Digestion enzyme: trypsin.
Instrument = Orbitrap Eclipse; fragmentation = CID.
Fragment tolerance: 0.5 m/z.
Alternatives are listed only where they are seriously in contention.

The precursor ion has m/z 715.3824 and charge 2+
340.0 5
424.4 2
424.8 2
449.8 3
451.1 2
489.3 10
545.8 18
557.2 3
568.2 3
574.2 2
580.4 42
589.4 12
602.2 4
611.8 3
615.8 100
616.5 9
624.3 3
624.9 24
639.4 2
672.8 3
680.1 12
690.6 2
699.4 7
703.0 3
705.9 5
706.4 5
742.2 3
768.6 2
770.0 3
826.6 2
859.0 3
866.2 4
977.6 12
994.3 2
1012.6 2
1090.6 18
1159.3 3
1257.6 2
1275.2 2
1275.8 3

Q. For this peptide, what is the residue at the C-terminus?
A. Y = tyrosine.

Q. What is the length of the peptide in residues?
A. A total of 10 residues.

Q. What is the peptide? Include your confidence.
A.
#1 (tmtpro)-LALDMEISAY [very strong, 99%]

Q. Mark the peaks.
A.
- 340.0: y3
- 489.3: b2
- 574.2: a3
- 602.2: b3
- 699.4: b4-H2O
- 706.4: prec-H2O(2+)
- 977.6: b6
- 994.3: y9-H2O
- 1090.6: b7

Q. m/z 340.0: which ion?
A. m/z 340.0 is y3: the last 3 residues (SAY), charge 1+.

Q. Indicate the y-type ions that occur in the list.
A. y3.

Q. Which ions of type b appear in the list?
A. b2, b3, b6 and b7.

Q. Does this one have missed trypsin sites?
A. It has none.